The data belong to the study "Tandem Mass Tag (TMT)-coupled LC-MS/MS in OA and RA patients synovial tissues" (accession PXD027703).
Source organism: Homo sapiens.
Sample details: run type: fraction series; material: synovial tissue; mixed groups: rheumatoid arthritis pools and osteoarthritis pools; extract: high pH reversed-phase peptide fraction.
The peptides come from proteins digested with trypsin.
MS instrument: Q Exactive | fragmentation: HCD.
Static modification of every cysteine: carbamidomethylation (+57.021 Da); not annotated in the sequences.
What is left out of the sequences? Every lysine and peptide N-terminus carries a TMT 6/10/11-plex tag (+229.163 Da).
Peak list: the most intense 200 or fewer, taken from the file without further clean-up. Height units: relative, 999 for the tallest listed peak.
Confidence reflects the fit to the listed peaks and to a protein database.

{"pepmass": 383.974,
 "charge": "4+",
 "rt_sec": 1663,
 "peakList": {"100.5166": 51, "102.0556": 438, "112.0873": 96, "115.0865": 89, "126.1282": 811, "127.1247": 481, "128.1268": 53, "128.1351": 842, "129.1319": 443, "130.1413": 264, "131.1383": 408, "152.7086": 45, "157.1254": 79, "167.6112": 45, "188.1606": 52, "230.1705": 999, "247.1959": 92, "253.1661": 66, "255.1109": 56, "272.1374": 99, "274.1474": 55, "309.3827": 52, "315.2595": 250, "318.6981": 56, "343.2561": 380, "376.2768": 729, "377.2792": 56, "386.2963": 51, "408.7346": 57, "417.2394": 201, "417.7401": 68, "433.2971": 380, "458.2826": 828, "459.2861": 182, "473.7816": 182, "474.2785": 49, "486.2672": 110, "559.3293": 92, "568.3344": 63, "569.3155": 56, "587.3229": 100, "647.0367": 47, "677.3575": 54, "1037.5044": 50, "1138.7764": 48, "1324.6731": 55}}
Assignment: LDELRDEGK
Match probability: 0.99
Modifications: only the fixed ones
Chemical formula: C60[13C]8H115N15[15N]2O22
Cleavages seen: 8 of 8
From protein: Albumin (ALB, P02768)
Residues the ladder does not order: none
Labelled peaks:
102.0556	immonium E
112.0873	immonium R-NH3
126.1282	reporter ion
127.1247	reporter ion
128.1268	reporter ion
128.1351	reporter ion
129.1319	reporter ion
130.1413	reporter ion
131.1383	reporter ion
230.1705	tag ion
272.1374	int(RD)
315.2595	a1
343.2561	b1
376.2768	y1
377.2792	y1 13C
417.2394	y5^2
417.7401	y5^2 13C
433.2971	y2
458.2826	b2
459.2861	b2 13C
473.7816	y6^2
486.2672	b6^2
559.3293	a3
569.3155	b3-H2O
587.3229	b3
677.3575	y4